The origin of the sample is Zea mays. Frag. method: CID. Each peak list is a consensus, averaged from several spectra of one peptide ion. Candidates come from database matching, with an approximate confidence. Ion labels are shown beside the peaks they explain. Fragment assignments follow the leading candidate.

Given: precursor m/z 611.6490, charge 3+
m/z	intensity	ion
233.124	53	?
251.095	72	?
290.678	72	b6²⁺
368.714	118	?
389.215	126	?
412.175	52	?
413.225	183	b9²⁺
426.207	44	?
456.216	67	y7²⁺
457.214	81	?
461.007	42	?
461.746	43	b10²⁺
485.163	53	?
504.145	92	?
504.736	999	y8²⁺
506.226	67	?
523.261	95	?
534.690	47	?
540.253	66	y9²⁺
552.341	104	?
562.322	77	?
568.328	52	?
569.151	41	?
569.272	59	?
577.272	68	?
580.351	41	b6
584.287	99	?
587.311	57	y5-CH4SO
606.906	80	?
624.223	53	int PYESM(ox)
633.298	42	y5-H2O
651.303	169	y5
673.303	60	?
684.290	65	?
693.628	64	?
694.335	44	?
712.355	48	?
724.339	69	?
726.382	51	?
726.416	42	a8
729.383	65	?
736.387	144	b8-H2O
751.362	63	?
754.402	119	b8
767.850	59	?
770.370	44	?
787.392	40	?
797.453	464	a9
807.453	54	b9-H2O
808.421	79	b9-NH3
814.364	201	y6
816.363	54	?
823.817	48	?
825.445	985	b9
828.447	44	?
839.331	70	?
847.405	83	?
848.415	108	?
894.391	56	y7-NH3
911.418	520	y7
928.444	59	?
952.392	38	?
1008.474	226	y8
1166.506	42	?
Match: LRPGGVSSAPPYESM(ox)LR, probability 0.90
Elemental formula: C79H129N23O25S; Calculated monoisotopic mass: 1831.9251 Da; Explained intensity: 63%; Bond coverage: 6 of 16; Order not fixed by the main ion series: L1-V6, E13-R17